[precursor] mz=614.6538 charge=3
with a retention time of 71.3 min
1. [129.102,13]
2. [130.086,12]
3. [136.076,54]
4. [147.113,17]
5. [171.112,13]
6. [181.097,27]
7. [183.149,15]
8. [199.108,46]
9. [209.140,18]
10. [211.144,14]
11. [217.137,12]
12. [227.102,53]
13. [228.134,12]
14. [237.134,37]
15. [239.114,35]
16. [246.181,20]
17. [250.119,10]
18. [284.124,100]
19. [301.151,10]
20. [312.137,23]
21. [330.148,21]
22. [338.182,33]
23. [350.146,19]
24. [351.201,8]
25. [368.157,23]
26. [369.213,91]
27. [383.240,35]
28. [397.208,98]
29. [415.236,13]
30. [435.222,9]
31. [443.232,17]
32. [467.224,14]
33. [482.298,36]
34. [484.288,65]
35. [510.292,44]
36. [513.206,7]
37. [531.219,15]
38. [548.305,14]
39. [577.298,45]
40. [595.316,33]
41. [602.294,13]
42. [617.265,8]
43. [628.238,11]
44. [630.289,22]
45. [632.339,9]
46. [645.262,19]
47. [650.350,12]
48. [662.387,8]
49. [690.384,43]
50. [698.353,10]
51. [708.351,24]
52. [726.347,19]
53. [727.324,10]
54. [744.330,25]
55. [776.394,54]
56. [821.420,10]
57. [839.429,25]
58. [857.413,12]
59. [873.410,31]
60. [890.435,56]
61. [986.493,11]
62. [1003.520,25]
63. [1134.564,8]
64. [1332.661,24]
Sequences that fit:
- IPEGLPTMLNYETHVK, 98%
Mods: none | Theoretical neutral mass: 1840.9393 Da | Intensity explained: 80% | Bond coverage: 11 of 15 | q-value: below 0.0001 | From protein: Phosphoserine aminotransferase (serC, A0A0B6AZ96) | Position in protein: 220-235 | Measured neutral mass: 1840.940 Da | Order not shown by the fragments: I1-P2, E3-G4, P6-T7, Y11-E12
Matched peaks:
1. [129.102,13] [y1-H2O+]
2. [130.086,12] [y1-NH3+]
3. [136.076,54] [immonium Y]
4. [147.113,17] [y1+]
5. [171.112,13] [internal-GL]
6. [181.097,27] [internal-PT-H2O]
7. [183.149,15] [a2+]
8. [199.108,46] [internal-PT]
9. [209.140,18] [internal-HV-CO]
10. [211.144,14] [b2+]
11. [217.137,12] [unassigned]
12. [227.102,53] [internal-PE]
13. [228.134,12] [internal-LN]
14. [237.134,37] [internal-HV]
15. [239.114,35] [internal-TH]
16. [246.181,20] [y2+]
17. [250.119,10] [unassigned]
18. [284.124,100] [internal-PEG]
19. [301.151,10] [unassigned]
20. [312.137,23] [internal-PTM-H2O]
21. [330.148,21] [internal-PTM]
22. [338.182,33] [internal-THV]
23. [350.146,19] [internal-ETH-H2O]
24. [351.201,8] [unassigned]
25. [368.157,23] [internal-ETH]
26. [369.213,91] [a4+]
27. [383.240,35] [y3+]
28. [397.208,98] [b4+]
29. [415.236,13] [unassigned]
30. [435.222,9] [unassigned]
31. [443.232,17] [internal-LPTM]
32. [467.224,14] [internal-ETHV]
33. [482.298,36] [a5+]
34. [484.288,65] [y4+]
35. [510.292,44] [b5+]
36. [513.206,7] [unassigned]
37. [531.219,15] [internal-YETH]
38. [548.305,14] [unassigned]
39. [577.298,45] [unassigned]
40. [595.316,33] [y5-H2O+]
41. [602.294,13] [unassigned]
42. [617.265,8] [unassigned]
43. [628.238,11] [unassigned]
44. [630.289,22] [unassigned]
45. [632.339,9] [unassigned]
46. [645.262,19] [unassigned]
47. [650.350,12] [unassigned]
48. [662.387,8] [unassigned]
49. [690.384,43] [b7-H2O+]
50. [698.353,10] [unassigned]
51. [708.351,24] [unassigned]
52. [726.347,19] [unassigned]
53. [727.324,10] [unassigned]
54. [744.330,25] [unassigned]
55. [776.394,54] [y6+]
56. [821.420,10] [b8-H2O+]
57. [839.429,25] [b8+]
58. [857.413,12] [unassigned]
59. [873.410,31] [y7-NH3+]
60. [890.435,56] [y7+]
61. [986.493,11] [y8-NH3+]
62. [1003.520,25] [y8+]
63. [1134.564,8] [y9+]
64. [1332.661,24] [y11+]

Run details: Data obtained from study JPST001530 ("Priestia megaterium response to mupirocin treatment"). The sample material stems from Priestia megaterium NBRC 15308 = ATCC 14581. Sample details: strain: NBRC 15308 (ATCC 14581). The peptides come from proteins digested with trypsin. Spectra from Q Exactive.